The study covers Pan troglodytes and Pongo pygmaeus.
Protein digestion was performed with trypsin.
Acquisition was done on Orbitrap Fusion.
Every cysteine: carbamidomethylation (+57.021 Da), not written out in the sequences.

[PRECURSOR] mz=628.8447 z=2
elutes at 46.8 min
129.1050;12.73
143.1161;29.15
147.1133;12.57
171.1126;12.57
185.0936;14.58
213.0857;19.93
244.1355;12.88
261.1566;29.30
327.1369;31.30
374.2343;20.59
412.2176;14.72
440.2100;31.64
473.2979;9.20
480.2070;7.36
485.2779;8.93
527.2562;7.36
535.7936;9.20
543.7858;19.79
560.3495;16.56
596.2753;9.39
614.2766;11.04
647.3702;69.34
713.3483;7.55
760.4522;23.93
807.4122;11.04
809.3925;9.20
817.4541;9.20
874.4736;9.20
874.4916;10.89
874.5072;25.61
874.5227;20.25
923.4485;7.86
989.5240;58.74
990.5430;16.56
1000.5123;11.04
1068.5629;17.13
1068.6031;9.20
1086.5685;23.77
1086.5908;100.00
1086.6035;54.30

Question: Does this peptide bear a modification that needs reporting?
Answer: None to report.

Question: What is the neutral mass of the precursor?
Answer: By the relation M = (m/z − 1.00728) × 2, M is 1255.675 Da.

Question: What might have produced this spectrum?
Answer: GLPDNISSVLNK
Confidence: secure
Close rivals: none close

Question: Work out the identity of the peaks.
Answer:
* 143.1161 = a2
* 147.1133 = y1
* 171.1126 = b2
* 213.0857 = internal PD
* 261.1566 = y2
* 374.2343 = y3
* 440.2100 = internal LPDN
* 480.2070 = b5-NH3
* 543.7858 = y10(2+)
* 560.3495 = y5
* 614.2766 = internal PDNISS
* 647.3702 = y6
* 760.4522 = y7
* 874.4916 = y8
* 989.5240 = y9
* 1068.5629 = y10-H2O
* 1086.5685 = y10